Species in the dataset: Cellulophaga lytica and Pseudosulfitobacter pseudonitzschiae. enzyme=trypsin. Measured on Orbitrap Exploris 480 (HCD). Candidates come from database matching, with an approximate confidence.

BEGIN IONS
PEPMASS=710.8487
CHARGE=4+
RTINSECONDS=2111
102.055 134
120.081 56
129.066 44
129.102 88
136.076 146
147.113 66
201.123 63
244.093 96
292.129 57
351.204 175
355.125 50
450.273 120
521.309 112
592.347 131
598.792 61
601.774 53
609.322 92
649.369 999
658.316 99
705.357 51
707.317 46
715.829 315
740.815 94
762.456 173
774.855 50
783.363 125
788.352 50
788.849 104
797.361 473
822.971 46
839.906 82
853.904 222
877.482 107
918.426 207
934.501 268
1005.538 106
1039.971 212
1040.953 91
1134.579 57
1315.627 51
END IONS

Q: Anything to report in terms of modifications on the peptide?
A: None to report.

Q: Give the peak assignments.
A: y7 = 649.369; b13(2+) = 797.361; b12(2+) = 715.829; y10 = 934.501; b14(2+) = 853.904; b18(2+) = 1039.971; b15(2+) = 918.426; y3 = 351.204; y8 = 762.456; imm Y = 136.076; imm E = 102.055; y6 = 592.347; y4 = 450.273; y5 = 521.309; y9 = 877.482; y11 = 1005.538; b13-NH3(2+) = 788.849; b11(2+) = 658.316; internal-AGD = 244.093; y1-H2O = 129.102; y1 = 147.113; y12 = 1134.579; b2 = 292.129; imm F = 120.081; b10(2+) = 601.774; b11 = 1315.627; b13-H2O(2+) = 788.352; b12-NH3(2+) = 707.317; internal-AG = 129.066

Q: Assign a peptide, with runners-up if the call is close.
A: YQMHSNKQNAIDYIEAGDIGAAVGFK
Probability correct: 0.99

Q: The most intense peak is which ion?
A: m/z 649.369 is assigned as y7, that is, the last 7 residues (GAAVGFK), charge 1+.

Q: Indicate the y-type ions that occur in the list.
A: y1, y3, y4, y5, y6, y7, y8, y9, y10, y11 and y12.